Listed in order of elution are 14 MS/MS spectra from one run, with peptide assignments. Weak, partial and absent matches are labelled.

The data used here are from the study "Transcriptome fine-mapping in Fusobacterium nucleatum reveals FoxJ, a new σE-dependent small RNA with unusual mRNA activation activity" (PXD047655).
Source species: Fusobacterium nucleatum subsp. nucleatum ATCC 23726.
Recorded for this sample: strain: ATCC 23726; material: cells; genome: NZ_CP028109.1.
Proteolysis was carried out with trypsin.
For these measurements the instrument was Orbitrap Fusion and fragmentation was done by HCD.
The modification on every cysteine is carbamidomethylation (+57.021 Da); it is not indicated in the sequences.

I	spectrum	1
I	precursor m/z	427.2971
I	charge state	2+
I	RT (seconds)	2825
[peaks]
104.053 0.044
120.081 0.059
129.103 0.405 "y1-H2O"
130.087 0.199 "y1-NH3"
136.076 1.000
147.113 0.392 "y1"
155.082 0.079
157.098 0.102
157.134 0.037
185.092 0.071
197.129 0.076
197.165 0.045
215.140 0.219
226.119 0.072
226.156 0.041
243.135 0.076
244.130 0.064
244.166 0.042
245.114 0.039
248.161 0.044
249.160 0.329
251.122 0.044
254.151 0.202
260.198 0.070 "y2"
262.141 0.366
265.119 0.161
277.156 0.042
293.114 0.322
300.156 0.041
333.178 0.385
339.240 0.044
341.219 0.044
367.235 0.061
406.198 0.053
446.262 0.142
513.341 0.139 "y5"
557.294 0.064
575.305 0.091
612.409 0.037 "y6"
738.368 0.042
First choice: KLVPGVLK - moderate

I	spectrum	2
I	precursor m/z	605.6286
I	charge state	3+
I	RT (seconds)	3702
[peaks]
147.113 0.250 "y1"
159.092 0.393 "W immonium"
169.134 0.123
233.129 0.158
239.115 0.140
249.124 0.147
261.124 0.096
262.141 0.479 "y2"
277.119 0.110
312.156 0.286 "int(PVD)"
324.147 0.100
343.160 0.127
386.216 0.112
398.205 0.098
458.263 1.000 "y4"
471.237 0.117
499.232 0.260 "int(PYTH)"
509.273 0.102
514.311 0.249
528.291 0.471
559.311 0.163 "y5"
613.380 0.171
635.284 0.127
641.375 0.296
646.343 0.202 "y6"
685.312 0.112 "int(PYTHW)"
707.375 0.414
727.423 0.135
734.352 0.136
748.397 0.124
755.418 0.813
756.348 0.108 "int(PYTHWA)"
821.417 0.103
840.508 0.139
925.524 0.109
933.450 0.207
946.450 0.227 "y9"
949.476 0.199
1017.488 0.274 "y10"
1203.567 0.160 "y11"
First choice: IPYTHWAGDQSTPVDK - weak or IPYTHWAGNESTPVDK - weak
Further peaks fit a co-eluting peptide: RLSGNLNIGANPTAQYK/3 at m/z 606.33, with y4 509.273, b5 528.291, b6 641.375, y6 707.375, b7 755.418, y7 821.417, b9 925.524, y9 949.476

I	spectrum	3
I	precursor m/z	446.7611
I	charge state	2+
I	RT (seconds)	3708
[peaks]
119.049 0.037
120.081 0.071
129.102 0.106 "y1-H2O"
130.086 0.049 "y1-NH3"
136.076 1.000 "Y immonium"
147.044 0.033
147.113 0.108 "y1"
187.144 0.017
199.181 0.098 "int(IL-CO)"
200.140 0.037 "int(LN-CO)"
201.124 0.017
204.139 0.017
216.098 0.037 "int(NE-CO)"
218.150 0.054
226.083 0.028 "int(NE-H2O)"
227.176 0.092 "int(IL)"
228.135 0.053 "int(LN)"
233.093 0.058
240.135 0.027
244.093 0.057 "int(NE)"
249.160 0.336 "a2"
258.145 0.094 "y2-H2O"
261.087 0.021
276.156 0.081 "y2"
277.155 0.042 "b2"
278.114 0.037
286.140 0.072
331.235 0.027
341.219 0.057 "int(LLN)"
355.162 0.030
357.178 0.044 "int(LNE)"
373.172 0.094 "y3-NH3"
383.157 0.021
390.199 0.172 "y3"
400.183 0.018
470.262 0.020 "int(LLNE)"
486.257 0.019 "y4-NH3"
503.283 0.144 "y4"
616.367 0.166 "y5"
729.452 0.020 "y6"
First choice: YILLNEK - very strong
PTMs: none
Molecular formula: C42H69N9O12
Residues whose order the peaks leave open: none

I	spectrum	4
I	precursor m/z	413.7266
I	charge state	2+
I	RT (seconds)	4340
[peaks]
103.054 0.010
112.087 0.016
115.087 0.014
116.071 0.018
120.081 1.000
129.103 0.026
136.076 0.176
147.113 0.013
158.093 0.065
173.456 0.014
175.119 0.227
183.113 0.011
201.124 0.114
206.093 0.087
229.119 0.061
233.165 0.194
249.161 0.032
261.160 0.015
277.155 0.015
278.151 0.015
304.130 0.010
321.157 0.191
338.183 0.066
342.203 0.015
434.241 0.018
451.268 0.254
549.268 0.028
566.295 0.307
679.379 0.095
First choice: no peptide assigned

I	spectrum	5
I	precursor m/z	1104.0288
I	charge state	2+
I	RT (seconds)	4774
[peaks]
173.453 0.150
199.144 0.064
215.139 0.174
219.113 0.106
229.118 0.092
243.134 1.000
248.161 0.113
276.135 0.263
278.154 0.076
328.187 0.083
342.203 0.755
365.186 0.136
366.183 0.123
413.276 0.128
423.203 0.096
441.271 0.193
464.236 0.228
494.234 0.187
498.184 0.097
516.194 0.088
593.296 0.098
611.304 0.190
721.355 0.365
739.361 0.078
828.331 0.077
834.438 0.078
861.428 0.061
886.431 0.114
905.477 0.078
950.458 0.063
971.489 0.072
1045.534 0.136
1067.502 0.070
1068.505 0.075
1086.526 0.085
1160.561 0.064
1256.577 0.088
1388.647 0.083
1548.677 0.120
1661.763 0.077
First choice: none found

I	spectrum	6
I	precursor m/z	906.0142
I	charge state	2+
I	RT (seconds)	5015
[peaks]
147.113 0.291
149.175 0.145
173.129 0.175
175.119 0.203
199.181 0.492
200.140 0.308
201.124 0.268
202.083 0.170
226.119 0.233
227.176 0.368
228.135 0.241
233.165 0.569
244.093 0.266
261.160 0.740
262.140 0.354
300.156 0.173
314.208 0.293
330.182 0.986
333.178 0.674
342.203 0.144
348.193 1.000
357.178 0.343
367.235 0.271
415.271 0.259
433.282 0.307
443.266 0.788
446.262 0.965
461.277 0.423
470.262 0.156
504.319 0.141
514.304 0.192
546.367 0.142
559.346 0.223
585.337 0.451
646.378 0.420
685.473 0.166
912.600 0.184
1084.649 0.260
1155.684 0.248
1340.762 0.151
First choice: no peptide assigned

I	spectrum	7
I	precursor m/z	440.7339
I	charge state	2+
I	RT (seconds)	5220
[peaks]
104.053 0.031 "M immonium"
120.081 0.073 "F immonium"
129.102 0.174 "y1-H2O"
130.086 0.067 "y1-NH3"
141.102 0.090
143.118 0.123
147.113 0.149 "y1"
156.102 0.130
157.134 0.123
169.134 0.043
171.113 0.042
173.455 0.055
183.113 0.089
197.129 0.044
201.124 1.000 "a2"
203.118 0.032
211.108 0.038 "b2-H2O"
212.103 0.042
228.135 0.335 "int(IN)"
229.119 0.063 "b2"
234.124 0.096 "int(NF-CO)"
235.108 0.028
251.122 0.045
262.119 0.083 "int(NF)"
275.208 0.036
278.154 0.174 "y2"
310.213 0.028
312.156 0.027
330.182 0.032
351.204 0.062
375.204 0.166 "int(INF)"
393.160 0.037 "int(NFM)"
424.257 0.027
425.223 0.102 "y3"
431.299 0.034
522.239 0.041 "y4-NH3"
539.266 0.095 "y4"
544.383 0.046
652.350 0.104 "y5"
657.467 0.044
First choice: DIINFMK - strong
PTMs: none
Molecular formula: C40H65N9O11S
Residues whose order the peaks leave open: D1-I2

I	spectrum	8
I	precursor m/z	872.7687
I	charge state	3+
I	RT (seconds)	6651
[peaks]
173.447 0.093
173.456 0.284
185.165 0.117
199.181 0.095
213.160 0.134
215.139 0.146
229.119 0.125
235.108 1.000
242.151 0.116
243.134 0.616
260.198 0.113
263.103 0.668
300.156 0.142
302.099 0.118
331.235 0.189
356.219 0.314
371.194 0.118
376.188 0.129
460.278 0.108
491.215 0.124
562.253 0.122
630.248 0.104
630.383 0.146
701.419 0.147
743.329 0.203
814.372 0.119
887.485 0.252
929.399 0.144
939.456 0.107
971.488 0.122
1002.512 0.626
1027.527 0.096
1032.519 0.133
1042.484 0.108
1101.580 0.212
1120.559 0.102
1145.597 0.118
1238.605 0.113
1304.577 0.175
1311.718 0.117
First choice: unknown
Some peaks fit a peptide that may have been co-isolated: DFLDALDENRDPLVDGEAGLEAIK/3 at m/z 872.43, with y2 260.198, b2 263.103, y3 331.235, b3 376.188, y4 460.278, b4 491.215, b5 562.253, y6 630.383, y7 701.419, y9 887.485, y10 1002.512, y11 1101.580, b11 1304.577, y13 1311.718

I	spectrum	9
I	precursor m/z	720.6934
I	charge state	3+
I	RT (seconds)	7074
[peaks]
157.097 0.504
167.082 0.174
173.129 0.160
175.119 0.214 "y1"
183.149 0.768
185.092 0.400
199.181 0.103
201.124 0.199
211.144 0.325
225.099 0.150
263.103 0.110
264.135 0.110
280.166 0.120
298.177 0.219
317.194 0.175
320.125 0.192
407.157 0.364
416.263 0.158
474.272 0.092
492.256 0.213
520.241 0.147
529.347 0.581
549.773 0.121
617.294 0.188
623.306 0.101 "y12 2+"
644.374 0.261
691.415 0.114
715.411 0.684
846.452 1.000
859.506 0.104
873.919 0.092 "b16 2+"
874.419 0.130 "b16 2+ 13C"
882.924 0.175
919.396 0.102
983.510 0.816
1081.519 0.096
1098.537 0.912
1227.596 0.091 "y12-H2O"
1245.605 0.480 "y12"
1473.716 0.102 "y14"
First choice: NIGM[Oxidation]RVDLGTVDTDDKAAPR - very weak

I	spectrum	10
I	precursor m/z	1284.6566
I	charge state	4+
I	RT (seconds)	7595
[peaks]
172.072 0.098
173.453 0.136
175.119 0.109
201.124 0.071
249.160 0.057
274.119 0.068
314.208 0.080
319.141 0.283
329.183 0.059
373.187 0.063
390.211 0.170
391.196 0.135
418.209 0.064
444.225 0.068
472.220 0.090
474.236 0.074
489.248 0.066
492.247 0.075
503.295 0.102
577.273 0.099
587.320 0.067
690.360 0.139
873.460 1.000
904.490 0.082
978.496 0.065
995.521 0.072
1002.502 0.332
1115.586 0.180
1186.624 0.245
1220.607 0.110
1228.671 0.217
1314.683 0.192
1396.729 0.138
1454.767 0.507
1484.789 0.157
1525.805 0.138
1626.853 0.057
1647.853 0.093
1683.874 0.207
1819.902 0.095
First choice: no peptide assigned

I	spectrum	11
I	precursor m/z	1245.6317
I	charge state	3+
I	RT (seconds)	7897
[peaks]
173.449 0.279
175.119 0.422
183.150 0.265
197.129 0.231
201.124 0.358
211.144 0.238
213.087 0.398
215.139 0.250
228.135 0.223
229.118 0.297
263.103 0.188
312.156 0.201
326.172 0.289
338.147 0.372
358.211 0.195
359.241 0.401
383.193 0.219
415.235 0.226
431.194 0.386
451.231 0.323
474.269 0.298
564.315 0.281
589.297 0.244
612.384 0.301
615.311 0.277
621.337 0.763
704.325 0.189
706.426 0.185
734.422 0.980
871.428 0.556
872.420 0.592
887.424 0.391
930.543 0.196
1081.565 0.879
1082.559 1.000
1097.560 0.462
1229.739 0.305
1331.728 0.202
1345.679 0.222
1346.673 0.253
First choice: unknown

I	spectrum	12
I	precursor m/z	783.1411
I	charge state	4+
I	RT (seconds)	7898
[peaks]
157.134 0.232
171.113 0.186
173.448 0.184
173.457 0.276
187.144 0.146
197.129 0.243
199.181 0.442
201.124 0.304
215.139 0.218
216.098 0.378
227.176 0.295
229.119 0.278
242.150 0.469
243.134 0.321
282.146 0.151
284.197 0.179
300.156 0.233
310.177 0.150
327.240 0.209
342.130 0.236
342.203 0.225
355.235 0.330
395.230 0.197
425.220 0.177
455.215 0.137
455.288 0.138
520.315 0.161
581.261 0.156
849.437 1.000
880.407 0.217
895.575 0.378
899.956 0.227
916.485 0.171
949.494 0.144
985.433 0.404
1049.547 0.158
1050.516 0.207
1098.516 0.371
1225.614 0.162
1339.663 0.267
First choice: unidentified

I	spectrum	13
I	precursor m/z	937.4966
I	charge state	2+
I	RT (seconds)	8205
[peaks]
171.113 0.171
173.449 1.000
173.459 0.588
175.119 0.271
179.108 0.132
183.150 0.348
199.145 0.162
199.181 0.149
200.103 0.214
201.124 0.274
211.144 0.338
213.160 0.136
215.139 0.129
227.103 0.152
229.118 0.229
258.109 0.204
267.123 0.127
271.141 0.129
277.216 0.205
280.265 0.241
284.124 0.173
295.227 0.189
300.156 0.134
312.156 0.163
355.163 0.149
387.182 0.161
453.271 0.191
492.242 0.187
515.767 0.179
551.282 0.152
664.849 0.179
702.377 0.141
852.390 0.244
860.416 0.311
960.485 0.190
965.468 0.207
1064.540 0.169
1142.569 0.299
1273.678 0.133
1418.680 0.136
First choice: unidentified

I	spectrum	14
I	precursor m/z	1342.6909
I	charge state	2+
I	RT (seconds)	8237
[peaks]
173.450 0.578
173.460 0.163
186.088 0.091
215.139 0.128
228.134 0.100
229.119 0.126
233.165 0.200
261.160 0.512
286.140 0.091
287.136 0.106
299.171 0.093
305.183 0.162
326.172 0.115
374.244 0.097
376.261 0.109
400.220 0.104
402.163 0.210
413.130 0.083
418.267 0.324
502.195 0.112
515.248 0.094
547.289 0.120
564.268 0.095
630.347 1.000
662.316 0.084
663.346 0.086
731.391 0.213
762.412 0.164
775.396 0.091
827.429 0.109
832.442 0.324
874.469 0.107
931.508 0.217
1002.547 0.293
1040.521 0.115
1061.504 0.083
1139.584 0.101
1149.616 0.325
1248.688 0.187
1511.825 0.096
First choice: unknown
Some peaks fit a peptide that may have been co-isolated: IFITNADVAETYVVFAVTTPDIGTK/2 at m/z 1343.20, with b2 261.160, y3 305.183, b3 374.244, y4 418.267, y6 630.347, y7 731.391, b7 775.396, y8 832.442, b8 874.469, y9 931.508, y10 1002.547, y11 1149.616, y12 1248.688